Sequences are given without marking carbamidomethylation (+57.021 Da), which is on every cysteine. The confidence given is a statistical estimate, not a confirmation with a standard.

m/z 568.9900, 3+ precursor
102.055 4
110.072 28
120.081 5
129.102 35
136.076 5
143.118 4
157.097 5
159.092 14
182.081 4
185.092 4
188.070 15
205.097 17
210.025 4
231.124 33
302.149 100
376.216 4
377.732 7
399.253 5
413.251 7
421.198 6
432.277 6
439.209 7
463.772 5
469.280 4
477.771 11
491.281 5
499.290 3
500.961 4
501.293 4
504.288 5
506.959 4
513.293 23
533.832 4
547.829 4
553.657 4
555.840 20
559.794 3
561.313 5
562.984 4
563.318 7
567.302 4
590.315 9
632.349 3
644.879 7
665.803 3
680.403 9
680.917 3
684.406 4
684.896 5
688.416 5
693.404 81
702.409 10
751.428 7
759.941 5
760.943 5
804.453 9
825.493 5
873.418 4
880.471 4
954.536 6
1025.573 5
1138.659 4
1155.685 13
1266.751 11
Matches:
#1 PSKRITAAEALKHPW, probability 98%
Mods: none
Elemental formula: C78H125N23O20
Precursor error: +0.6 ppm
Protein: Calcium/calmodulin-dependent protein kinase type II subunit alpha (CAMK2A, Q9UQM7)
Taxon: Homo sapiens
Observed mass: 1703.948 Da
Fragment ions: {"102.055": "imm E", "110.072": "imm H", "157.097": "b3(2+)", "159.092": "imm W", "185.092": "b2", "205.097": "y1", "302.149": "y2", "376.216": "y6(2+)", "377.732": "b7(2+)", "413.251": "b8(2+)", "421.198": "y3-H2O", "439.209": "y3", "477.771": "b9(2+)", "504.288": "b10-H2O(2+)", "513.293": "b10(2+)", "561.313": "b11-NH3(2+)", "562.984": "prec-H2O(3+)", "563.318": "prec-NH3(3+)", "567.302": "y4", "693.404": "b13-H2O(2+)", "702.409": "b13(2+)", "751.428": "y6", "760.943": "y13(2+)", "804.453": "y14(2+)", "825.493": "b8", "880.471": "y7", "954.536": "b9", "1025.573": "b10", "1138.659": "b11", "1266.751": "b12"}

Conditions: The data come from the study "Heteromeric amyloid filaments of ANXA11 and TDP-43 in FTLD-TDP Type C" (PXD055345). This sample is of Homo sapiens origin. Experimental condition: material: prefrontal cortex, sarkosyl-insoluble filament extract; clinical group: FTLD-TDP type C; extract: sarkosyl-insoluble, chymotrypsin digest; fraction: 3. Proteolytic enzyme: chymotrypsin. Instrument = Q Exactive Plus; fragmentation = HCD.